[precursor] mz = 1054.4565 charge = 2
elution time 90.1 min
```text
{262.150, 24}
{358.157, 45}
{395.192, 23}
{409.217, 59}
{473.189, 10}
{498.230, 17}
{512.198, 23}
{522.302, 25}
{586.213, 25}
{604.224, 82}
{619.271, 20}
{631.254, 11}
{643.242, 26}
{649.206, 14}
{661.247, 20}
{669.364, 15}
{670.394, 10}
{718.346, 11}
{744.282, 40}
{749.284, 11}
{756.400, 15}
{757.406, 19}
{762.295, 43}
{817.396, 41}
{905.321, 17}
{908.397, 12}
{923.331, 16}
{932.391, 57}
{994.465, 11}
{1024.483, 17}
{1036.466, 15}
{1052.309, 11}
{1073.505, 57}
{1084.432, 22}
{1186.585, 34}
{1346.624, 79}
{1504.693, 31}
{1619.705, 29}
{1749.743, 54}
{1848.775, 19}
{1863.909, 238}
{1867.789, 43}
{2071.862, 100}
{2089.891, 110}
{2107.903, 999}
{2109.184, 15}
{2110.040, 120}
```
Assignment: EC[Carbamidomethyl]FLFDLVC[Carbamidomethyl]EGDGYEVR
Posterior probability: 60%
Could also be: something else (confidence 40%)
Neutral mass: 2106.898 Da
Fragment matches: 1084.432 [y9] | 1024.483 [b8] | 2107.903 [parent]

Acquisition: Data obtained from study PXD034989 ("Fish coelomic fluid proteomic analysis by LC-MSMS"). Digestion: trypsin. Note that the instrument was timsTOF Pro.